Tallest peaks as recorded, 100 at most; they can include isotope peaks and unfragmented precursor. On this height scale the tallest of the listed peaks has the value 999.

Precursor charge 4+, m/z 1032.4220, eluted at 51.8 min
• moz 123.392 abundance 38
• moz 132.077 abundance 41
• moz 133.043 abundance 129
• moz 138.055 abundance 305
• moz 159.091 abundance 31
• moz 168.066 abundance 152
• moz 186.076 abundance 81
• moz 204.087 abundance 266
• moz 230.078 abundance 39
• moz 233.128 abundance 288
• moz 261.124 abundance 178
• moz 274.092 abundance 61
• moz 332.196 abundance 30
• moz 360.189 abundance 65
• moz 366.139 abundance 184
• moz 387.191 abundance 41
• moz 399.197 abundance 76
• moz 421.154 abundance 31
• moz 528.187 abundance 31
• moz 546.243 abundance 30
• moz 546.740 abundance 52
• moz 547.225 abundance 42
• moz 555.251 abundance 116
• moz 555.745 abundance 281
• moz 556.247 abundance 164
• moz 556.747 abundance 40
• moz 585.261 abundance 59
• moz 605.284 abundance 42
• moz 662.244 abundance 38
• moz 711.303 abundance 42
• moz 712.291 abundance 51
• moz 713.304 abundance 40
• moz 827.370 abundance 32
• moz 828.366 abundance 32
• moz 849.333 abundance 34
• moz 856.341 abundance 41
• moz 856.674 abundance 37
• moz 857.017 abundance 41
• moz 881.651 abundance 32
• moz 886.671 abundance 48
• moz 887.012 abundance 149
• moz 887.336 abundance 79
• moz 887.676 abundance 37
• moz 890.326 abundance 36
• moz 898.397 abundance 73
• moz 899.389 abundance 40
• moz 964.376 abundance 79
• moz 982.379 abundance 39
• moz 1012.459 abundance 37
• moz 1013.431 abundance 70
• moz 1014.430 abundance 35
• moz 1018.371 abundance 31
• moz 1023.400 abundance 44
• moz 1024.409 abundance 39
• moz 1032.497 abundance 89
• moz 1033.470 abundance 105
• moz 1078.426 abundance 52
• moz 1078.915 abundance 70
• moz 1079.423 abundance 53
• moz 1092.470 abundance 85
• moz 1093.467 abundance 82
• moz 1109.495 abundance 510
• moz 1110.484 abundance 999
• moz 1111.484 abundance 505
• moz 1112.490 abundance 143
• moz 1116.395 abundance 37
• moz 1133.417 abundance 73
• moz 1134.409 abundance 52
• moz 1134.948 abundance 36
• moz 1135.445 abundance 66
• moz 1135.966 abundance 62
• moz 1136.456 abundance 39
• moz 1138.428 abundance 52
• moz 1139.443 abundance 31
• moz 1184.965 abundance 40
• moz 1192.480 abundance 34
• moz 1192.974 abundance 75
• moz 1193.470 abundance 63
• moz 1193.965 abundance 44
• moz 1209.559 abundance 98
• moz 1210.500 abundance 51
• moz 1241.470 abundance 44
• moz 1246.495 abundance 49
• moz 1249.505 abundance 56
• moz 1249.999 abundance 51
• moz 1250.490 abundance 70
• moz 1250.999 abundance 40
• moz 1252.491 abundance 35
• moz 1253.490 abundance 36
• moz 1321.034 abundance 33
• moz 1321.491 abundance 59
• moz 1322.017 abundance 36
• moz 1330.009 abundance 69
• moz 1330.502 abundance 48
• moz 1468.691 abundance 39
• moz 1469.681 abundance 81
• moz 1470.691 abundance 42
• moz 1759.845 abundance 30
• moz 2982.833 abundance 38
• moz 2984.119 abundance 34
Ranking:
1) IGDTC[Carbamidomethyl]DNNQDIDEDGHQNNLDNC[Carbamidomethyl]PYVPN[Deamidated]ANQADHDK - 90%
Mods: carbamidomethylation on C5, carbamidomethylation on C23 and deamidation on N28
Molecular formula: C164H244N52O70S2
Share of listed intensity explained: 48%
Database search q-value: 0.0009
Neutral mass: 4125.659 Da
Order not fixed by the main ion series: I1-T4, D12-Q17, P24-Y25, N30-Q31, A32-D33, H34-K36
Annotated peaks:
1110.48,y10
1111.48,y10 M+1
555.75,y10++
556.25,y10++ M+1
1112.49,y10 M+2
133.04,imm C(cam)
1209.56,y11
1092.47,y10-H2O
1093.47,y10-H2O M+1
1469.68,y13
964.38,b17++
399.20,y3
1192.97,b21++ M+1
898.40,y8
1133.42,b10
1250.49,b22++ M+2
1013.43,y9
1135.45,b20++ M+1
1193.47,b21++ M+2
585.26,y5
1249.51,b22++
546.74,y10-H2O++
1078.43,b19++
1250.00,b22++ M+1
1246.50,b11
1193.97,b21++ M+3
547.23,b5
1470.69,y13 M+1
605.28,y11++
387.19,b4
556.75,y10++ M+2
1251.00,b22++ M+3
662.24,b6
1116.40,b10-NH3
890.33,b8
1134.95,b20++
1014.43,y9 M+1
1192.48,b21++
827.37,y7
421.15,internal C[Carbamidomethyl]PY
1018.37,b9

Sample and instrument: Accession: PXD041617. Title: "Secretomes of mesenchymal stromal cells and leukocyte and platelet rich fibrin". Taxon: Homo sapiens. Conditions of this sample: material: L-PRF conditioned medium; extract: conditioned medium, 3 kDa ultrafiltration. Cleaved with trypsin. Recorded with HCD fragmentation (instrument: LTQ Orbitrap Elite).